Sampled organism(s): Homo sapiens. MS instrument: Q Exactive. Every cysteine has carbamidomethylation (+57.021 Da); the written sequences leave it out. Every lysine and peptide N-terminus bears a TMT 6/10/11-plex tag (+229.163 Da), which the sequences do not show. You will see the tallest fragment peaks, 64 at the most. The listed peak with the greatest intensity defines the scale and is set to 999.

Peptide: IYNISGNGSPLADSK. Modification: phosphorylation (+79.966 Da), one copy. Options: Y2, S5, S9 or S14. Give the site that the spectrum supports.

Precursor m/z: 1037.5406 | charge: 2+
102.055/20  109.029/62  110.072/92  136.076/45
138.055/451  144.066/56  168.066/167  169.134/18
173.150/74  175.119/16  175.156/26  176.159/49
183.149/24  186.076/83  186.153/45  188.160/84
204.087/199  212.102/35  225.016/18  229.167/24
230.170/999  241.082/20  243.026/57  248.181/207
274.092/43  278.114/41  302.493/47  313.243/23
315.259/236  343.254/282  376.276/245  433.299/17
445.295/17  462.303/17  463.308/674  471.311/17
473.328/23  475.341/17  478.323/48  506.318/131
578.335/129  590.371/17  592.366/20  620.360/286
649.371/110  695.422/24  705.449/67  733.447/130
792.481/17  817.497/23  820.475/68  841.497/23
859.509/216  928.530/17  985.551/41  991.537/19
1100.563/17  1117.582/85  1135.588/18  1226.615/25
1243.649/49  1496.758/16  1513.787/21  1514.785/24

Checked against b5 at 820.475 and b7 at 991.537: S9 fits, no fit for S5. y2 at 463.308, y3 at 578.335 and y4 at 649.371 will fit S9 but will not fit S14. When tested against b2 at 506.318, b3 at 620.360 and b4 at 733.447, the placement at S9 holds and the placement at Y2 does not. The site of modification is S9; the peptide is IYNISGNGS(ph)PLADSK.

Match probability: 90%
Interpreted peaks: immonium Y 136.076; intact tag 230.170; int YN 278.114; a1 315.259; b1 343.254; y1 376.276; y2-H2O 445.295; y2 463.308; a2 478.323; b2 506.318; y3 578.335; a3 592.366; b3 620.360; y4 649.371; a4 705.449; b4 733.447; a5 792.481; b5 820.475; y6-H2O 841.497; y6 859.509; y7-H3PO4 928.530; y8-H3PO4 985.551; b7 991.537; b9-H3PO4 1117.582; y11-H3PO4 1243.649; b13-H3PO4 1513.787; b13-H3PO4 iso1 1514.785